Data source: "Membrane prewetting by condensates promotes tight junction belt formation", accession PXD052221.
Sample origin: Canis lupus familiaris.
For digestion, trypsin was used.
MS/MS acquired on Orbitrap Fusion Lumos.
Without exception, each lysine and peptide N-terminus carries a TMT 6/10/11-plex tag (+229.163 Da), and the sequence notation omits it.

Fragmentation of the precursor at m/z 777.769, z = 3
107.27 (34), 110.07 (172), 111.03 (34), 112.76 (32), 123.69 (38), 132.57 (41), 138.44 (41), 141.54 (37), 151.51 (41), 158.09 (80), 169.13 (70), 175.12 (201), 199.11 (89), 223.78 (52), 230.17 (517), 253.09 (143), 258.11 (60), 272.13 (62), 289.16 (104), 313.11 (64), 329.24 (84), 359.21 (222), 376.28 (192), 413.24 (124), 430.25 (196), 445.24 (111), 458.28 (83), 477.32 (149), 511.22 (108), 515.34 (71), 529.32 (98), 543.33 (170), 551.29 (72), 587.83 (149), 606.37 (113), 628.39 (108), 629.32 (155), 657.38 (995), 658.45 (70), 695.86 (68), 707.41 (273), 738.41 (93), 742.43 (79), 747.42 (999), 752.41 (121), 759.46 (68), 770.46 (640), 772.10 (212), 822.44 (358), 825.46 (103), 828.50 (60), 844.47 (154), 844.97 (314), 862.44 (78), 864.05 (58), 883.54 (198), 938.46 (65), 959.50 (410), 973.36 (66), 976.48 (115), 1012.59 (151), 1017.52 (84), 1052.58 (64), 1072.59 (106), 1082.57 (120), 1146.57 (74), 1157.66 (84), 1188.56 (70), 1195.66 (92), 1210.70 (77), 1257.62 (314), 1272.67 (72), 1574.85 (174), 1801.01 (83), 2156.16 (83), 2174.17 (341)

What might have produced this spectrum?
1. EAGSQKDESLALLIENR (prob. 99%)

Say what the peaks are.
158.09: y1-NH3, 175.12: y1, 230.17: cleaved tag, 272.13: y2-NH3, 289.16: y2, 359.21: b1, 430.25: b2, 587.83: b7++, 695.86: b9++, 752.41: b10++, 772.10: precursor-NH3+++, 828.50: y7, 844.47: b12++, 1157.66: y10, 1272.67: y11, 1574.85: b11, 1801.01: b13

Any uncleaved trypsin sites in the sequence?
1, C-terminal to K6.

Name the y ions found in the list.
y1, y2, y7, y10 and y11.